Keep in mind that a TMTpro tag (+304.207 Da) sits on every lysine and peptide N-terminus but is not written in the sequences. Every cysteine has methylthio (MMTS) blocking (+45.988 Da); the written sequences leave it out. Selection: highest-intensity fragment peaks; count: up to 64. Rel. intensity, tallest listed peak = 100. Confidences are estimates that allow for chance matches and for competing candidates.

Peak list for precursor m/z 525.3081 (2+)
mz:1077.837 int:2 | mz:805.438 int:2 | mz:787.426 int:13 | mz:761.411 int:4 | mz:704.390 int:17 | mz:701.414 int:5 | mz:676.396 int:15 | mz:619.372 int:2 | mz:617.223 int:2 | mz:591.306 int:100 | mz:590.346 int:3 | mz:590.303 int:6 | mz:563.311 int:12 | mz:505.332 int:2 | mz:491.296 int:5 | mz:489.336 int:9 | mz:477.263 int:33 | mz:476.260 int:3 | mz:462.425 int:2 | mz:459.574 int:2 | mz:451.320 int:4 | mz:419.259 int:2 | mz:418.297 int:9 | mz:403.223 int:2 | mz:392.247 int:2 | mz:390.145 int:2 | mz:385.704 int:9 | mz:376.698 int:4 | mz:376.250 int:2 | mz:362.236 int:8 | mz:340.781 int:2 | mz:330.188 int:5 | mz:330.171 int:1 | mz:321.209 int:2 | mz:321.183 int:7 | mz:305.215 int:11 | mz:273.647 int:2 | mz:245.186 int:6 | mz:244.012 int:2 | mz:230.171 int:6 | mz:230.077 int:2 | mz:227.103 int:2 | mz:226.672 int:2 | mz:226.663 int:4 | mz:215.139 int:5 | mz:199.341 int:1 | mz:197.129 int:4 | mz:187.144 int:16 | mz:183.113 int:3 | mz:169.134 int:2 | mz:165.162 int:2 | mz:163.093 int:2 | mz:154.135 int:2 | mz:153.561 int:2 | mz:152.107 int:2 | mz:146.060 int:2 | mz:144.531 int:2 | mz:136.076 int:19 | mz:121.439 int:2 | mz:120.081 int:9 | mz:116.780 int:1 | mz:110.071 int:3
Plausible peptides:
- GDNITLL | 0.90
Modifications: only the fixed ones | Elemental formula: C40[13C]7H81N9[15N]2O15 | Calculated mass: 1048.6089 Da | Precursor error: -6.9 ppm | Intensity explained: 59% | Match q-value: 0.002 | Organism: Homo sapiens | Neutral mass: 1048.602 Da | Cleavage: one end was not made by the enzyme | Residues the ladder does not order: none
Ions assigned: b3 (591.306), b2 (477.263), b4 (704.390), int(IT-CO) (187.144), a4 (676.396), b5-H2O (787.426), a3 (563.311), whole tag (305.215), b1 (362.236), y2 (245.186), int(IT) (215.139), int(IT-H2O) (197.129), b5 (805.438), int(DN) (230.077)

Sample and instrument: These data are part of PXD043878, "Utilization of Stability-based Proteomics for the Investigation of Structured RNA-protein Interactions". In terms of species, the sample is from Homo sapiens. Recorded for this sample: strain: LNCaP; material: nuclear lysate. Protease used: trypsin. Run on Orbitrap Exploris 480, fragmented with HCD.